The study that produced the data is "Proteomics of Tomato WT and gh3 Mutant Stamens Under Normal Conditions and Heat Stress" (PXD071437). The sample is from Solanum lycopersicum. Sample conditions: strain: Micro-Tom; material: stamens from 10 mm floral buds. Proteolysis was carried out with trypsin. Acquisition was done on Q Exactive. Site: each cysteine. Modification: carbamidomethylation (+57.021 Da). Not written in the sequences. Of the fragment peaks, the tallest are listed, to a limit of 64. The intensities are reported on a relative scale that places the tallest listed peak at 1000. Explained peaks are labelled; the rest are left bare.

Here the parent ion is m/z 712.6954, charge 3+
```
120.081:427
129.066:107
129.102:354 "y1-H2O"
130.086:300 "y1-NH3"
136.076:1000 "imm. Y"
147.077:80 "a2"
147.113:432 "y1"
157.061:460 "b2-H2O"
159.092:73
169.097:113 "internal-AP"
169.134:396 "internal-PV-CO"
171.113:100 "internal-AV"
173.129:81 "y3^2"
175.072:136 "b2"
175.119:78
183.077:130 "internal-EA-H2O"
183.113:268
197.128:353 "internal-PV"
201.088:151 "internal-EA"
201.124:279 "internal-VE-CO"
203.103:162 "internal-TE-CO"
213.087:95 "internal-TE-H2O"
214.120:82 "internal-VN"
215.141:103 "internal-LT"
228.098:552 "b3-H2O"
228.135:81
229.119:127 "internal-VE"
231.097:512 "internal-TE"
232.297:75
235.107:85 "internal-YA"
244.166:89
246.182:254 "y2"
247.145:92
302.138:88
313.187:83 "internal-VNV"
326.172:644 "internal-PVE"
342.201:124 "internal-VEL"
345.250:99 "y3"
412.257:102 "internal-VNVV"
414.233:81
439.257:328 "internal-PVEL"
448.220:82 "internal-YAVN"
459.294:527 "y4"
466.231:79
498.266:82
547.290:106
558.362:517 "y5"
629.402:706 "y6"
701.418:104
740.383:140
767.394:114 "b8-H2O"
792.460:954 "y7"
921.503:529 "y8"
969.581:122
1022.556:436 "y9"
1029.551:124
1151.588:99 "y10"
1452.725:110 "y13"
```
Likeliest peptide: SSAPVELTEAETEYAVNVVK [very high]
PTMs: none; Formula: C93H150N22O35; Precursor mass error: +0.5 ppm; Bond coverage: 12 of 19; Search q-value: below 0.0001; Species: Solanum lycopersicum